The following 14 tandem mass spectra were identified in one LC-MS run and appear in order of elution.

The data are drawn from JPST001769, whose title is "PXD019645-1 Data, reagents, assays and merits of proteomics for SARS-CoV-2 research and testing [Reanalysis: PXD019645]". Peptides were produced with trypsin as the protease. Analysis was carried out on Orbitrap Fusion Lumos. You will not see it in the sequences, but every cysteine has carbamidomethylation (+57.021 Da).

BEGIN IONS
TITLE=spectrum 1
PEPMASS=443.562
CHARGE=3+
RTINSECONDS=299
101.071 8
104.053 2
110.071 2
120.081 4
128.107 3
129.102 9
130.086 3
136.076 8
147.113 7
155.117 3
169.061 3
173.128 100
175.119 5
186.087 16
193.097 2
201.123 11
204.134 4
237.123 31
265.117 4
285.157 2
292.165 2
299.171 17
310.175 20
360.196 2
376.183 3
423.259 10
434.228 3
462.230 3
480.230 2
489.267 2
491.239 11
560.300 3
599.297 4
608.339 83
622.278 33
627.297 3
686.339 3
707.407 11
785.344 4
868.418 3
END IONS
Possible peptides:
- RHEGFAAALGDGK (highly likely, 90%)
Modified residues: none
Fragment matches:
147.113  y1
204.134  y2
376.183  y4
489.267  y5
560.300  y6
480.230  b4
627.297  b5
129.102  y1-H2O
130.086  y1-NH3
110.071  Imm-H
120.081  Imm-F

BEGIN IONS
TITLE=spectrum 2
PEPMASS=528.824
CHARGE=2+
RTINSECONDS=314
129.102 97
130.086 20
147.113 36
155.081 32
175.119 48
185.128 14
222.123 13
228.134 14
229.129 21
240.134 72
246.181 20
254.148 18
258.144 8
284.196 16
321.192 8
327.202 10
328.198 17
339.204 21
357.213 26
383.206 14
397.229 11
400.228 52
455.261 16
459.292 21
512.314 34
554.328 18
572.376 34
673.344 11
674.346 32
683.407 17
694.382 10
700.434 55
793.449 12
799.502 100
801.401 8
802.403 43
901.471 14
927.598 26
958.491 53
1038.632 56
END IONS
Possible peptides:
- EKVQINVVK (almost certain, 99%)
Modified residues: none
Fragment matches:
147.113  y1
246.181  y2
459.292  y4
572.376  y5
700.434  y6
799.502  y7
927.598  y8
258.144  b2
357.213  b3
129.102  y1-H2O
130.086  y1-NH3
683.407  y6-NH3
240.134  b2-H2O
339.204  b3-H2O
694.382  b6-H2O
793.449  b7-H2O
397.229  b7-H2O^2
228.134  internal-VQ
327.202  internal-INV
455.261  internal-VQIN

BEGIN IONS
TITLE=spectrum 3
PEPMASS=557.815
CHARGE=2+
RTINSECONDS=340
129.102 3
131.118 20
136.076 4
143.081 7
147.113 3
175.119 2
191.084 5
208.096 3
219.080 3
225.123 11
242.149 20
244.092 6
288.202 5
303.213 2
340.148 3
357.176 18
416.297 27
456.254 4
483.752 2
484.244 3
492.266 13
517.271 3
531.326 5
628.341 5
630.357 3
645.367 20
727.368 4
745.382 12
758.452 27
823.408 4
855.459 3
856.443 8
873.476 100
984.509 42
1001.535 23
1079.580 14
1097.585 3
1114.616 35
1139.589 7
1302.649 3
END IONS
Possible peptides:
- LQDLNDLRK (almost certain, 99%)
Modified residues: none
Fragment matches:
147.113  y1
303.213  y2
416.297  y3
531.326  y4
645.367  y5
758.452  y6
873.476  y7
1001.535  y8
242.149  b2
357.176  b3
129.102  y1-H2O
628.341  y5-NH3
855.459  y7-H2O
856.443  y7-NH3
984.509  y8-NH3
492.266  y8-H2O^2
225.123  b2-NH3
340.148  b3-NH3
1114.616  precursor
244.092  internal-QD

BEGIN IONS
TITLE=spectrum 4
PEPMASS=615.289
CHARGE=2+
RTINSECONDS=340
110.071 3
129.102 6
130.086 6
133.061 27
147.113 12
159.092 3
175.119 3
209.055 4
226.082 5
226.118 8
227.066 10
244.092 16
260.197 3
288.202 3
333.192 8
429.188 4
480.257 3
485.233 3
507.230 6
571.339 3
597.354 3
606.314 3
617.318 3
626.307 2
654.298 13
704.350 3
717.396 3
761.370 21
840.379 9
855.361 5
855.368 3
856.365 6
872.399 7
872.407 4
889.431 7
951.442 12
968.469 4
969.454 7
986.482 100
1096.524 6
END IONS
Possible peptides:
- DQPQGSHFWK (almost certain, 99%)
Modified residues: none
Fragment matches:
147.113  y1
333.192  y2
480.257  y3
617.318  y4
704.350  y5
761.370  y6
889.431  y7
986.482  y8
244.092  b2
129.102  y1-H2O
130.086  y1-NH3
872.407  y7-NH3
968.469  y8-H2O
969.454  y8-NH3
485.233  y8-NH3^2
1096.524  y9-H2O
226.082  b2-H2O
227.066  b2-NH3
226.118  internal-QP
429.188  internal-GSHF
507.230  internal-PQGSH
654.298  internal-PQGSHF
110.071  Imm-H
159.092  Imm-W

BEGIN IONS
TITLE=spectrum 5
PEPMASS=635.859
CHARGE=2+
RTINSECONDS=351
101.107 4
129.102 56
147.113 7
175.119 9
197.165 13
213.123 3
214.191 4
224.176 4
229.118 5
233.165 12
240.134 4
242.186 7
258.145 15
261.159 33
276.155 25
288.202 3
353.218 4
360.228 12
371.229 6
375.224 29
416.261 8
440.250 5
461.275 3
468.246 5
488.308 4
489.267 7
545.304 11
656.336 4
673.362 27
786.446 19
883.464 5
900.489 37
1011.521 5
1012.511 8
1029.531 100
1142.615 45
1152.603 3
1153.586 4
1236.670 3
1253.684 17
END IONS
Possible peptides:
- KIENLQEQLR (almost certain, 99%)
Modified residues: none
Fragment matches:
175.119  y1
288.202  y2
416.261  y3
545.304  y4
673.362  y5
786.446  y6
900.489  y7
1029.531  y8
1142.615  y9
242.186  b2
371.229  b3
656.336  y5-NH3
883.464  y7-NH3
1011.521  y8-H2O
1012.511  y8-NH3
224.176  b2-H2O
353.218  b3-H2O
468.246  b4-NH3
101.107  a1
214.191  a2

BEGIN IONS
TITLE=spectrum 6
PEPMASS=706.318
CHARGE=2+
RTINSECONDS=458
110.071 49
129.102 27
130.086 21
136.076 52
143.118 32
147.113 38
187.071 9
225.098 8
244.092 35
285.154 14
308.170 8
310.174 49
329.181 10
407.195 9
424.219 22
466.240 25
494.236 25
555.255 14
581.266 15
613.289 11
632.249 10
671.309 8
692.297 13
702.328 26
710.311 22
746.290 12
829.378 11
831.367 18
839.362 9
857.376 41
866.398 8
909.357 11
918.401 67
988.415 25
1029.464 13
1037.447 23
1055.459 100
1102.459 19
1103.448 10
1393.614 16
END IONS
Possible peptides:
- ADGLHSEFMNYK (almost certain, 99%)
Modified residues: none
Fragment matches:
147.113  y1
310.174  y2
424.219  y3
555.255  y4
702.328  y5
831.367  y6
918.401  y7
1055.459  y8
613.289  y10^2
187.071  b2
244.092  b3
494.236  b5
581.266  b6
710.311  b7
857.376  b8
988.415  b9
1102.459  b10
129.102  y1-H2O
130.086  y1-NH3
407.195  y3-NH3
1037.447  y8-H2O
692.297  b7-H2O
839.362  b8-H2O
466.240  a5
829.378  a8
225.098  internal-HS
308.170  internal-GLH
110.071  Imm-H
136.076  Imm-Y

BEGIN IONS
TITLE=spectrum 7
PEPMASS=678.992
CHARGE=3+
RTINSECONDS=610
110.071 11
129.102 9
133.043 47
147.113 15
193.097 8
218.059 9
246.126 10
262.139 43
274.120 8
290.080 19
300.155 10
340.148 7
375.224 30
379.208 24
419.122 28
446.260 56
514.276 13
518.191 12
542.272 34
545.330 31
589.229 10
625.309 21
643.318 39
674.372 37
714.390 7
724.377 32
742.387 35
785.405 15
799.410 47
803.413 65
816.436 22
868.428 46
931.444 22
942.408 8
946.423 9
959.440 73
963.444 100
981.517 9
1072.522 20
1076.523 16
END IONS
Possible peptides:
- AAVHYTVGCLCEEVALDK (almost certain, 99%)
Modified residues: only the fixed ones
Fragment matches:
147.113  y1
262.139  y2
375.224  y3
446.260  y4
545.330  y5
674.372  y6
803.413  y7
963.444  y8
1076.523  y9
379.208  b4
542.272  b5
643.318  b6
742.387  b7
799.410  b8
959.440  b9
1072.522  b10
129.102  y1-H2O
785.405  y7-H2O
946.423  y8-NH3
625.309  b6-H2O
724.377  b7-H2O
514.276  a5
714.390  a7
931.444  a9
218.059  internal-GC
246.126  internal-CL-CO
274.120  internal-CL
290.080  internal-CE
300.155  internal-EVA
419.122  internal-CEE
518.191  internal-CEEV
110.071  Imm-H
133.043  Imm-C(cam)

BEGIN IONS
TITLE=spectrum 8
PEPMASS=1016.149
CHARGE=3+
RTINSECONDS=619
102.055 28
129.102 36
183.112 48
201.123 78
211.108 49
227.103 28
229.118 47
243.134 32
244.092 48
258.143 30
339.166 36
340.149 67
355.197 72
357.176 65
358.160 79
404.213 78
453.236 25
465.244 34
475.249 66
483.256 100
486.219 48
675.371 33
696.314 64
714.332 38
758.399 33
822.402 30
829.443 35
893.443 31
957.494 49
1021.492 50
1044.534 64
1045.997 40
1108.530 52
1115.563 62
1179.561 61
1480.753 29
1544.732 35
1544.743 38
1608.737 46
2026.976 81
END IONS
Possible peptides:
- EVELNELEPEKQPM[+15.9949]NAASGAAM[+15.9949]SLAGAEK (highly likely, 90%)
Modified residues: oxidation on M14 and oxidation on M22
Fragment matches:
404.213  y4
475.249  y5
675.371  y7
822.402  y8
893.443  y9
1021.492  y11
1108.530  y12
1179.561  y13
1608.737  y17
1045.997  y21^2
229.118  b2
358.160  b3
714.332  b6
129.102  y1-H2O
258.143  y2-H2O
758.399  y8-CH4SO
829.443  y9-CH4SO
957.494  y11-CH4SO
1044.534  y12-CH4SO
1115.563  y13-CH4SO
1544.732  y17-CH4SO
2026.976  y21-CH4SO
211.108  b2-H2O
340.149  b3-H2O
453.236  b4-H2O
696.314  b6-H2O
102.055  a1
201.123  a2
227.103  internal-EP
243.134  internal-EL
244.092  internal-NE
339.166  internal-ELN-H2O
355.197  internal-PEK
357.176  internal-ELN
483.256  internal-PEKQ
486.219  internal-ELNE

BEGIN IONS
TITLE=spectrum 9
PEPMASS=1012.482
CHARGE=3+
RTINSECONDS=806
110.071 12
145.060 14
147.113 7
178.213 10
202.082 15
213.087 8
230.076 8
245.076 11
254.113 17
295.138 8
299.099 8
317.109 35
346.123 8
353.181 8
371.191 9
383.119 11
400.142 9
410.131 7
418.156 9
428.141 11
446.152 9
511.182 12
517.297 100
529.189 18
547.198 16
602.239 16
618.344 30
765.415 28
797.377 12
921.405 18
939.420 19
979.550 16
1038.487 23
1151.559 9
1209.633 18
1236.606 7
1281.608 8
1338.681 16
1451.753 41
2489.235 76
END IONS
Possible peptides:
- SGGDETPSQSSDISHVLETETIFTPSSVK (highly likely, 90%)
Modified residues: none
Fragment matches:
147.113  y1
517.297  y5
618.344  y6
765.415  y7
979.550  y9
1209.633  y11
1338.681  y12
1451.753  y13
2489.235  y23
145.060  b2
202.082  b3
317.109  b4
446.152  b5
547.198  b6
1236.606  y23-NH3^2
299.099  b4-H2O
428.141  b5-H2O
529.189  b6-H2O
418.156  a5
230.076  internal-GGD
245.076  internal-DE
346.123  internal-DET
371.191  internal-PSSV
602.239  internal-PSQSSD
110.071  Imm-H

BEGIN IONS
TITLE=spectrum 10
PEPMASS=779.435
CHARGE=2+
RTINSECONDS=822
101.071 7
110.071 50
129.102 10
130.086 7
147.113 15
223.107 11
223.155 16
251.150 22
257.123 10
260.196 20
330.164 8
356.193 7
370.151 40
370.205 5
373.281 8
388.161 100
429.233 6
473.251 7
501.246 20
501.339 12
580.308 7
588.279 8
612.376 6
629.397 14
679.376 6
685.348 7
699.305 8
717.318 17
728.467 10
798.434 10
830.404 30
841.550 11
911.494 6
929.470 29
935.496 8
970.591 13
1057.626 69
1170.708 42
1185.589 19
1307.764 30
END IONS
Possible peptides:
- SYHLSELVQQILK (almost certain, 99%)
Modified residues: none
Fragment matches:
147.113  y1
260.196  y2
373.281  y3
501.339  y4
629.397  y5
728.467  y6
841.550  y7
970.591  y8
1057.626  y9
1170.708  y10
1307.764  y11
388.161  b3
501.246  b4
588.279  b5
717.318  b6
830.404  b7
929.470  b8
1185.589  b10
129.102  y1-H2O
130.086  y1-NH3
612.376  y5-NH3
370.151  b3-H2O
699.305  b6-H2O
223.107  a2
473.251  a4
223.155  internal-HL-CO
251.150  internal-HL
257.123  internal-QQ
330.164  internal-LSE
356.193  internal-VQQ
370.205  internal-QQI
429.233  internal-SELV
101.071  Imm-Q
110.071  Imm-H

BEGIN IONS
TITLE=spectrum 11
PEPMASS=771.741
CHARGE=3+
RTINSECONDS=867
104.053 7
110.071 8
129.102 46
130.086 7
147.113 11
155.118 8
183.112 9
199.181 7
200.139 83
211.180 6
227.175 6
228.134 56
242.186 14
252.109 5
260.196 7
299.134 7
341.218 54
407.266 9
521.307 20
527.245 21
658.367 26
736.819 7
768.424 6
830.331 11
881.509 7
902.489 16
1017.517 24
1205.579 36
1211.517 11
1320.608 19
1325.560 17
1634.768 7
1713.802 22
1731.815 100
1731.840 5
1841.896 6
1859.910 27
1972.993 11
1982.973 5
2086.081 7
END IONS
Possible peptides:
- NLILKPGGSLDGMDMLHNFLK (almost certain, 99%)
Modified residues: none
Fragment matches:
147.113  y1
260.196  y2
407.266  y3
521.307  y4
658.367  y5
902.489  y7
1017.517  y8
1205.579  y10
1320.608  y11
1634.768  y15
1731.815  y16
1859.910  y17
1972.993  y18
2086.081  y19
228.134  b2
341.218  b3
129.102  y1-H2O
130.086  y1-NH3
242.186  y2-H2O
1713.802  y16-H2O
1841.896  y17-H2O
200.139  a2
199.181  internal-LI-CO
227.175  internal-LI
252.109  internal-HN
299.134  internal-PGGS
527.245  internal-PGGSLD
104.053  Imm-M
110.071  Imm-H

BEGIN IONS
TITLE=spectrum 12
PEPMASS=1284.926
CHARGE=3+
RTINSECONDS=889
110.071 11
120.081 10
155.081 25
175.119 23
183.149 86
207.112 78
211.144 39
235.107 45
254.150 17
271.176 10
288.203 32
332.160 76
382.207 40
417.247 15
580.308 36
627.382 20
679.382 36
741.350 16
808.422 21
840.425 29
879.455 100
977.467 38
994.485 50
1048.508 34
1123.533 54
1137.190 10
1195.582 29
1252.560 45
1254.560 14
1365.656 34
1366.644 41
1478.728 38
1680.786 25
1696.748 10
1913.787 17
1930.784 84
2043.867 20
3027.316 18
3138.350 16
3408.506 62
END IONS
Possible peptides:
- SFPLPGVQSSGQVHAFGNCSDSDILEEDAEVYELR (almost certain, 99%)
Modified residues: only the fixed ones
Fragment matches:
175.119  y1
288.203  y2
417.247  y3
580.308  y4
679.382  y5
808.422  y6
879.455  y7
994.485  y8
1123.533  y9
1252.560  y10
1365.656  y11
1478.728  y12
1680.786  y14
3027.316  y27
3408.506  y31
235.107  b2
332.160  b3
271.176  y2-NH3
977.467  y8-NH3
3138.350  y28-NH3
840.425  b17-NH3^2
207.112  a2
155.081  internal-PG
183.149  internal-PL-CO
211.144  internal-PL
254.150  internal-PGV
382.207  internal-PGVQ
110.071  Imm-H
120.081  Imm-F

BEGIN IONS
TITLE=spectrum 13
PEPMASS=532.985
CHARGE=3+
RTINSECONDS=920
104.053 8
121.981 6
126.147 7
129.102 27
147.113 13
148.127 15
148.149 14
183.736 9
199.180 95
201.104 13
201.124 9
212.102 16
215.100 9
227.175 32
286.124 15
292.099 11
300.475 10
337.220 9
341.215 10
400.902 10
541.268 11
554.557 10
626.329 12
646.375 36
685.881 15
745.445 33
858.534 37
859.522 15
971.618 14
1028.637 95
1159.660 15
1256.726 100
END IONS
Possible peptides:
- IINPMGLLVEELKK (almost certain, 99%)
Modified residues: none
Fragment matches:
147.113  y1
646.375  y5
745.445  y6
858.534  y7
971.618  y8
1028.637  y9
1159.660  y10
1256.726  y11
685.881  y12^2
227.175  b2
341.215  b3
626.329  b6
129.102  y1-H2O
199.180  a2
212.102  internal-NP
104.053  Imm-M

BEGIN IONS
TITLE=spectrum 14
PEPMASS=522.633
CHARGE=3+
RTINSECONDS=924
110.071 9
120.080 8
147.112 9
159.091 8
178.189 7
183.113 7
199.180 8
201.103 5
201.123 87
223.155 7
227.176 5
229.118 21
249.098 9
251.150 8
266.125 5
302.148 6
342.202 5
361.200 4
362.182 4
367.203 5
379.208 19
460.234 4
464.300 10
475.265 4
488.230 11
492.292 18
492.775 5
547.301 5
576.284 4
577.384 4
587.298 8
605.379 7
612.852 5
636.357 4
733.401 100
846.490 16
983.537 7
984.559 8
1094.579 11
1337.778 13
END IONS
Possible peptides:
- DLIIQHIPGFWVK (almost certain, 99%)
Modified residues: none
Fragment matches:
147.112  y1
636.357  y5
733.401  y6
367.203  y6^2
846.490  y7
983.537  y8
612.852  y10^2
1337.778  y11
229.118  b2
342.202  b3
1094.579  y9-NH3
201.123  a2
199.180  internal-LI-CO
223.155  internal-HI-CO
227.176  internal-LI
251.150  internal-HI
266.125  internal-QH
302.148  internal-PGF
379.208  internal-IQH
488.230  internal-PGFW
492.292  internal-IIQH
587.298  internal-PGFWV
110.071  Imm-H
120.080  Imm-F
159.091  Imm-W